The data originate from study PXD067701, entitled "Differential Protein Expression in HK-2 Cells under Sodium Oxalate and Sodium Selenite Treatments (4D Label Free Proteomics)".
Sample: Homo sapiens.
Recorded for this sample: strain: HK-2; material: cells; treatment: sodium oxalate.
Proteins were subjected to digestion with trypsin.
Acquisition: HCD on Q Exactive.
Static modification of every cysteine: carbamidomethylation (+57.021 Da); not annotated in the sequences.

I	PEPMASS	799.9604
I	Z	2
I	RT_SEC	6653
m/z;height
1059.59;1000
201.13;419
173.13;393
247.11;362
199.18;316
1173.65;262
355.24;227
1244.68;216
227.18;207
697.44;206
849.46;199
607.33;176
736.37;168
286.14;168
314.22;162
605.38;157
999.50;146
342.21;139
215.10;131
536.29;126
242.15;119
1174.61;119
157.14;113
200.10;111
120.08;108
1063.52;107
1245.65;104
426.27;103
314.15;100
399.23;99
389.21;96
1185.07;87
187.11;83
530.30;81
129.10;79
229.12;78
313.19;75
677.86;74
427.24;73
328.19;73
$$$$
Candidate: LLQANPILEAFGNAK - 80%; alternatively IIQANPLLEAFGNAK - 15%
Neutral mass: 1597.906 Da
Assignments (top candidate): y4 (389.21), y5 (536.29), y6 (607.33), y7 (736.37), y8 (849.46), y10 (1059.59), y10^2 (530.30), y11 (1173.65), y12 (1244.68), b2 (227.18), b3 (355.24), b4 (426.27), y1-H2O (129.10), y2-NH3 (201.13), y13-H2O^2 (677.86), a2 (199.18), internal-QA (200.10), internal-LQ (242.15), internal-LQA (313.19), internal-LQAN (427.24), imm. F (120.08)